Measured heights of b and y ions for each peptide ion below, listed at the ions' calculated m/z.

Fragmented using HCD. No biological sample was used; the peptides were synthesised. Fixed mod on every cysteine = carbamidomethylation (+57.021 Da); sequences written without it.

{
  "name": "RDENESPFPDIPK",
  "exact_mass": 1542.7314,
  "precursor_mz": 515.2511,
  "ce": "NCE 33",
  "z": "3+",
  "data": [[147.113, 14, "y1+"], [244.166, 67, "y2+"], [258.114, 3, "b4++"], [272.135, 11, "b2+"], [285.168, 5, "y5++"], [322.635, 4, "b5++"], [357.250, 16, "y3+"], [366.151, 4, "b6++"], [401.178, 20, "b3+"], [407.229, 13, "y7++"], [472.277, 4, "y4+"], [515.221, 51, "b4+"], [569.329, 83, "y5+"], [644.263, 100, "b5+"], [716.398, 13, "y6+"], [731.295, 48, "b6+"], [813.451, 44, "y7+"], [900.483, 3, "y8+"], [975.417, 5, "b8+"], [1187.496, 3, "b10+"]]
}

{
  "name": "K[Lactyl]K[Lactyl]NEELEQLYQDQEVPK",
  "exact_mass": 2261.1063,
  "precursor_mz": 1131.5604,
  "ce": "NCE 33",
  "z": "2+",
  "data": [[147.113, 24, "y1+"], [244.166, 100, "y2+"], [343.234, 20, "y3+"], [401.239, 66, "b2+"], [515.282, 26, "b3+"], [600.335, 25, "y5+"], [644.325, 31, "b4+"], [715.362, 17, "y6+"], [773.368, 22, "b5+"], [886.452, 17, "b6+"], [1006.484, 41, "y8+"], [1015.494, 17, "b7+"], [1119.568, 27, "y9+"], [1247.627, 25, "y10+"], [1376.669, 28, "y11+"], [1489.753, 19, "y12+"]]
}

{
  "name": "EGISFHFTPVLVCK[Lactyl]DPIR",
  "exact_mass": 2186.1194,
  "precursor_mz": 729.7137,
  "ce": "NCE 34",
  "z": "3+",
  "data": [[175.119, 24, "y1+"], [187.071, 4, "b2+"], [288.203, 2, "y2+"], [300.155, 4, "b3+"], [385.256, 100, "y3+"], [387.187, 2, "b4+"], [460.219, 4, "b8++"], [500.283, 26, "y4+"], [508.745, 2, "b9++"], [558.280, 4, "b10++"], [664.356, 8, "b12++"], [671.315, 8, "b6+"], [700.399, 38, "y5+"], [818.383, 15, "b7+"], [901.943, 2, "b15++"], [919.431, 34, "b8+"], [1016.484, 4, "b9+"], [1115.552, 47, "b10+"], [1228.636, 20, "b11+"], [1327.704, 6, "b12+"]]
}

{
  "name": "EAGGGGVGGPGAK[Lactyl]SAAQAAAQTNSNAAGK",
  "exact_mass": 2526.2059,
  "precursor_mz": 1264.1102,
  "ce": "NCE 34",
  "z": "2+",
  "data": [[147.113, 24, "y1+"], [204.134, 54, "y2+"], [275.171, 85, "y3+"], [346.208, 67, "y4+"], [547.283, 53, "y6+"], [661.326, 69, "y7+"], [762.374, 91, "y8+"], [890.433, 44, "y9+"], [943.472, 30, "y20++"], [961.470, 100, "y10+"], [1032.507, 99, "y11+"], [1103.544, 72, "y12+"], [1231.603, 36, "y13+"], [1302.640, 59, "y14+"], [1373.677, 49, "y15+"], [1460.709, 64, "y16+"]]
}

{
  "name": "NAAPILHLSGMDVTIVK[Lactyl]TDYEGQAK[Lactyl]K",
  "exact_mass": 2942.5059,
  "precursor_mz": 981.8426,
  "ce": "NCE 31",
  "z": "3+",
  "data": [[147.113, 50, "y1+"], [186.087, 77, "b2+"], [257.124, 62, "b3+"], [347.229, 36, "y2+"], [354.177, 13, "b4+"], [359.206, 3, "b7++"], [418.266, 22, "y3+"], [459.264, 6, "b9++"], [546.325, 2, "y4+"], [603.346, 58, "y5+"], [610.808, 20, "b12++"], [656.325, 18, "y10++"], [660.342, 17, "b13++"], [717.404, 15, "b7+"], [767.408, 40, "b15++"], [830.488, 6, "b8+"], [917.520, 12, "b9+"], [1010.479, 41, "y8+"], [1105.582, 14, "b11+"], [1111.527, 100, "y9+"], [1171.091, 5, "b21++"], [1182.591, 5, "y20++"], [1199.602, 9, "b22++"], [1220.609, 14, "b12+"], [1311.643, 66, "y10+"], [1319.678, 19, "b13+"], [1379.720, 3, "y24++"], [1410.711, 62, "y11+"], [1420.725, 21, "b14+"], [1533.809, 17, "b15+"], [1632.878, 44, "b16+"], [1832.994, 8, "b17+"]]
}

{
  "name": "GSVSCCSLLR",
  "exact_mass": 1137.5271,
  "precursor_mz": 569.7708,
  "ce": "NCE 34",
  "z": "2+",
  "data": [[145.061, 5, "b2+"], [175.119, 43, "y1+"], [288.203, 7, "y2+"], [401.287, 5, "y3+"], [448.210, 4, "y7++"], [488.319, 14, "y4+"], [648.350, 37, "y5+"], [808.380, 36, "y6+"], [895.412, 100, "y7+"]]
}

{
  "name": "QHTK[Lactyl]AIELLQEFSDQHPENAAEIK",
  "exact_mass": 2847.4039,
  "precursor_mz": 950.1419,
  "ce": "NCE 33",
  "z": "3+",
  "data": [[147.113, 50, "y1+"], [260.197, 29, "y2+"], [266.125, 31, "b2+"], [497.272, 15, "b8++"], [645.357, 15, "y6+"], [871.452, 100, "y8+"], [880.452, 26, "b7+"], [993.536, 15, "b8+"], [1141.569, 15, "y20++"], [1338.628, 21, "y12+"]]
}

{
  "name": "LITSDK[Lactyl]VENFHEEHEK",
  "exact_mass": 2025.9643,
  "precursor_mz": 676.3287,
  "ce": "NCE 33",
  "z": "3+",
  "data": [[147.113, 69, "y1+"], [227.175, 67, "b2+"], [276.155, 16, "y2+"], [328.223, 10, "b3+"], [413.214, 28, "y3+"], [542.257, 20, "y4+"], [599.760, 17, "y9++"], [649.294, 20, "y10++"], [671.299, 39, "y5+"], [749.352, 31, "y11++"], [806.866, 40, "y12++"], [808.358, 60, "y6+"], [850.382, 57, "y13++"], [900.905, 80, "y14++"], [955.427, 28, "y7+"], [1069.470, 54, "y8+"], [1198.512, 100, "y9+"], [1297.581, 63, "y10+"]]
}

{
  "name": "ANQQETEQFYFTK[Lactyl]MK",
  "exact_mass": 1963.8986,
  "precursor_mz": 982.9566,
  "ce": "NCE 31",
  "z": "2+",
  "data": [[147.113, 52, "y1+"], [186.087, 23, "b2+"], [278.153, 37, "y2+"], [314.146, 66, "b3+"], [442.204, 6, "b4+"], [478.269, 87, "y3+"], [571.247, 17, "b5+"], [579.317, 100, "y4+"], [672.295, 29, "b6+"], [726.385, 64, "y5+"], [826.387, 19, "y12++"], [889.449, 64, "y6+"], [1036.517, 33, "y7+"], [1164.576, 10, "y8+"], [1239.528, 2, "b10+"], [1293.618, 13, "y9+"], [1394.666, 69, "y10+"], [1523.709, 3, "y11+"], [1651.767, 8, "y12+"]]
}

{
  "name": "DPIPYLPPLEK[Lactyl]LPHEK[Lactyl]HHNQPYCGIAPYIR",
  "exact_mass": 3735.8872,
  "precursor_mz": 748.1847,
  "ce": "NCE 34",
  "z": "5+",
  "data": [[175.119, 18, "y1+"], [213.087, 30, "b2+"], [274.663, 29, "y4++"], [288.203, 8, "y2+"], [310.182, 9, "y5++"], [326.171, 25, "b3+"], [395.235, 2, "y7++"], [423.224, 4, "b4+"], [451.266, 12, "y3+"], [548.319, 100, "y4+"], [586.287, 11, "b5+"], [619.356, 54, "y5+"], [671.363, 4, "b16+++"], [699.371, 32, "b6+"], [732.440, 5, "y6+"], [789.462, 18, "y7+"], [796.424, 3, "b7+"], [983.485, 3, "b23+++"], [1002.492, 2, "b24+++"], [1366.174, 3, "y21++"], [1394.708, 2, "b22++"], [1451.710, 2, "y12+"]]
}

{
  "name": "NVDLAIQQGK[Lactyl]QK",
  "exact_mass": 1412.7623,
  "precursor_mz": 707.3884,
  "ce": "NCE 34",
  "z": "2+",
  "data": [[147.113, 87, "y1+"], [214.119, 37, "b2+"], [275.171, 33, "y2+"], [329.146, 37, "b3+"], [532.309, 33, "y4+"], [788.426, 100, "y6+"], [901.510, 34, "y7+"], [972.547, 90, "y8+"], [1200.658, 30, "y10+"]]
}

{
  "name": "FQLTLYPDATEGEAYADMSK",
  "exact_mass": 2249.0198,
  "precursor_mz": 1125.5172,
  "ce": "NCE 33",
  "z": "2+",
  "data": [[147.113, 9, "y1+"], [234.145, 9, "y2+"], [276.134, 100, "b2+"], [365.185, 11, "y3+"], [389.218, 20, "b3+"], [480.212, 11, "y4+"], [490.266, 13, "b4+"], [551.249, 16, "y5+"], [714.313, 21, "y6+"], [766.413, 4, "b6+"], [785.350, 21, "y7+"], [914.392, 5, "y8+"], [971.414, 21, "y9+"], [1100.456, 8, "y10+"], [1201.504, 11, "y11+"], [1272.541, 16, "y12+"], [1387.568, 7, "y13+"], [1484.621, 80, "y14+"], [1647.684, 27, "y15+"]]
}